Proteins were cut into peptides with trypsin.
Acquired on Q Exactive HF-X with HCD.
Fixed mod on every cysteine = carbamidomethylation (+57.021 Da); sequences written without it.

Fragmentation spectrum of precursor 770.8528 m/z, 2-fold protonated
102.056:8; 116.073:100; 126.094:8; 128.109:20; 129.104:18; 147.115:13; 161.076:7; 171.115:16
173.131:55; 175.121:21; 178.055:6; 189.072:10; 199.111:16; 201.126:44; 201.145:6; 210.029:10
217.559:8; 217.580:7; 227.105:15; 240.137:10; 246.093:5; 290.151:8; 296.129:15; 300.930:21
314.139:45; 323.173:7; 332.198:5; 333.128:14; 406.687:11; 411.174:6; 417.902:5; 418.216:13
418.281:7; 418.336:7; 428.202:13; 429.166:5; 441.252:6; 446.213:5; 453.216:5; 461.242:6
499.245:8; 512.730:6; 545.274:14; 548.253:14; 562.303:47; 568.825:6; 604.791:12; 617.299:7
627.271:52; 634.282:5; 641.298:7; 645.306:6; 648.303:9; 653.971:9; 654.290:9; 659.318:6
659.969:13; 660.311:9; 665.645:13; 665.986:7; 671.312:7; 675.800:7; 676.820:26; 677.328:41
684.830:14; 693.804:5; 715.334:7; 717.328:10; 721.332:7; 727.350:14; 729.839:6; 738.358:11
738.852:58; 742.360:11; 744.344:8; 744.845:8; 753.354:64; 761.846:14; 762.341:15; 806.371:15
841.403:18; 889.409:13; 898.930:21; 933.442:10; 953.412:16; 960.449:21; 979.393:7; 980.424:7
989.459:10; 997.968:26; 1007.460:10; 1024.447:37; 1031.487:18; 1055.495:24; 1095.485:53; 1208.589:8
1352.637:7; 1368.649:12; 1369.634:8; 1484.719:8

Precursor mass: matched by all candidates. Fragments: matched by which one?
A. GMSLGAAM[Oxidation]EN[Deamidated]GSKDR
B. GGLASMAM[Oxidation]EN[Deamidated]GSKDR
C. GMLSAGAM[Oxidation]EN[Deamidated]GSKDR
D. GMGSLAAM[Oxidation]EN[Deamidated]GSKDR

D, i.e. GMGSLAAM[Oxidation]EN[Deamidated]GSKDR. The number of matched b and y ions is 14 for A, 9 for B, 12 for C and 18 for D.

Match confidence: 99%
Assignments: 102.056: imm(E) | 161.076: a(2) | 175.121: y(1) | 189.072: b(2) | 246.093: b(3) | 290.151: y(2) | 333.128: b(4) | 418.216: a(5) | 428.202: b(5)-18 | 446.213: b(5) | 499.245: b(6)-18 | 512.730: y(9)^2+ | 545.274: y(5)-17 | 548.253: y(10)^2+ | 562.303: y(5) | 604.791: y(11)^2+ | 648.303: y(12)^2+ | 659.318: y(6)-18 | 660.311: y(6)-17 | 676.820: y(13)^2+ | 677.328: y(6) | 738.852: parent-64^2+ | 761.846: parent-18^2+ | 762.341: parent-17^2+ | 806.371: y(7) | 889.409: y(8)-64 | 953.412: y(8) | 960.449: y(9)-64 | 979.393: b(10) | 1024.447: y(9) | 1031.487: y(10)-64 | 1095.485: y(10) | 1208.589: y(11) | 1352.637: y(13)